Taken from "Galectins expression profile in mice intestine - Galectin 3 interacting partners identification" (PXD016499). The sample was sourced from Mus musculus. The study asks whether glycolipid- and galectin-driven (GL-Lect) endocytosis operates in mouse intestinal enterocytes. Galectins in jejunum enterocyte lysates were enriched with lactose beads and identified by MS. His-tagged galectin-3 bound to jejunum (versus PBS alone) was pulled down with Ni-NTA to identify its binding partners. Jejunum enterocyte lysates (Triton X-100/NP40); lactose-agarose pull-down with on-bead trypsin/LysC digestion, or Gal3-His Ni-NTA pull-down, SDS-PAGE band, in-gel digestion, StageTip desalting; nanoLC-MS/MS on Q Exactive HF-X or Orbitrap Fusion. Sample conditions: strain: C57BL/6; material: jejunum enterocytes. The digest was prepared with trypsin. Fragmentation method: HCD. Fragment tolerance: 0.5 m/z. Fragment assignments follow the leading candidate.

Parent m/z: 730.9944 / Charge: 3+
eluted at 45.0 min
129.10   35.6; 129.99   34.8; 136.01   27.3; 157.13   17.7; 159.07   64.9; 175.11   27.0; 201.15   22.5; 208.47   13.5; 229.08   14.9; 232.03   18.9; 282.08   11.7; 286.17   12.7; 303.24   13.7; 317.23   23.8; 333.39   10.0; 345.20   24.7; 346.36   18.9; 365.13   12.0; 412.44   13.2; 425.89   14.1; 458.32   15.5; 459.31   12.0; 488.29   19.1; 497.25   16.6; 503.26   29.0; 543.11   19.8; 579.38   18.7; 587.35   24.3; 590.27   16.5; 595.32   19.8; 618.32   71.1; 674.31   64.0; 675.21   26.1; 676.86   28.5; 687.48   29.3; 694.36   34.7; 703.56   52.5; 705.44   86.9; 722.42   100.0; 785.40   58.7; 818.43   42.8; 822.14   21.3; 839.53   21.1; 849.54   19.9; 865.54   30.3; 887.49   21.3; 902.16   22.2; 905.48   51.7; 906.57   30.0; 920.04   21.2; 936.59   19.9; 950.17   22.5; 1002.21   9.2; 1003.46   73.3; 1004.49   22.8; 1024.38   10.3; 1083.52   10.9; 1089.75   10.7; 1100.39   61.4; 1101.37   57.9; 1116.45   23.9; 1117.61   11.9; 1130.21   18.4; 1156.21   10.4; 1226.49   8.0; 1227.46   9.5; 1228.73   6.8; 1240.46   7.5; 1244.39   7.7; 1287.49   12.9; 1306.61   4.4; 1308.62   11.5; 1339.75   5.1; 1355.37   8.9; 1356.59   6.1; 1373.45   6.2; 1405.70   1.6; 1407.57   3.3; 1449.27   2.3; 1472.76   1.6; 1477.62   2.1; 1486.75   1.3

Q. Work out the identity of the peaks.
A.
705.44 → y6
1003.46 → y16(2+)
618.32 → y5
159.07 → imm W
1100.39 → b9
905.48 → y8
818.43 → y7
906.57 → y8 13C
687.48 → b11(2+)
503.26 → y4
136.01 → imm Y
175.11 → y1
887.49 → y8-18
488.29 → b4-18
157.13 → y1-18
303.24 → y2
286.17 → y2-17
1373.45 → b11
1407.57 → y12
1486.75 → b12

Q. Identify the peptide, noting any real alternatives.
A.
1) GEYRDYSNDWSLSDTVQR, 99%

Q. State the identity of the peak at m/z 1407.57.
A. mz=1407.57; ion=y12; description=the last 12 residues (SNDWSLSDTVQR), charge 1+

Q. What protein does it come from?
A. Spermatogenesis-defective protein 39 homolog (Vipas39, Q8BGQ1), residues 144 to 161.

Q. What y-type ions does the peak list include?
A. y1, y2, y4, y5, y6, y7, y8, y12 and y16.